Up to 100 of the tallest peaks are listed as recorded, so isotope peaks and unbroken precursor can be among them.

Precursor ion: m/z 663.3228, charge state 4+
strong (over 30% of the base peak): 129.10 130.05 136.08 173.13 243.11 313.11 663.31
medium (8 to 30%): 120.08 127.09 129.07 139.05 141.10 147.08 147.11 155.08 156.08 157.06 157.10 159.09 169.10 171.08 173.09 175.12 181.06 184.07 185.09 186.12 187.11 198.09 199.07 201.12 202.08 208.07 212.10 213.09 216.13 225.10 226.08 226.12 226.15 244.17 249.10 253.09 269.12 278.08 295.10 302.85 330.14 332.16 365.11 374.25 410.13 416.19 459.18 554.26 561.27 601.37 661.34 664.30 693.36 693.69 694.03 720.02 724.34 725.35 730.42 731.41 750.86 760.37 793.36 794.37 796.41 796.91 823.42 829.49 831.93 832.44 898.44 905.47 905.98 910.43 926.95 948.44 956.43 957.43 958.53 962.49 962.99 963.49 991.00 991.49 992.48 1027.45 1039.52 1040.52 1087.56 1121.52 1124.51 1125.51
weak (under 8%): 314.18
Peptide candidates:
1. [Acetyl]-SSNQNPGNFANRPHEEVENIARK (0.99)
Modified residues: acetylation on the N-terminus
Elemental formula: C110H172N38O39
Precursor error: -0.9 ppm
Share of listed intensity explained: 39%
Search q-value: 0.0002
Observed mass: 2649.262 Da
Ion assignments:
120.08: Imm-F
129.10: y1-18
130.05: b1
147.11: y1
199.07: b2-18
244.17: y4(2+)
269.12: int(NPG)
313.11: b3-18
330.14: int(SNQ)
374.25: y3
416.19: int(PGNF)
459.18: b4
601.37: y5
661.34: y11(2+)
693.36: y18(3+)
693.69: y18(3+)+i
694.03: y18(3+)+2i
730.42: y6
796.41: y13(2+)
796.91: y13(2+)+i
823.42: y14-17(2+)
829.49: y7
831.93: y14(2+)
905.47: y15(2+)
958.53: y8
962.49: y16(2+)
962.99: y16(2+)+i
963.49: y16(2+)+2i
991.00: y17(2+)
991.49: y17(2+)+i
1039.52: y18(2+)
1087.56: y9

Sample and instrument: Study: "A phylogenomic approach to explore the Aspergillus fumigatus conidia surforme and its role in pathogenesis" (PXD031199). For digestion, trypsin was used. Instrument used: Q Exactive HF.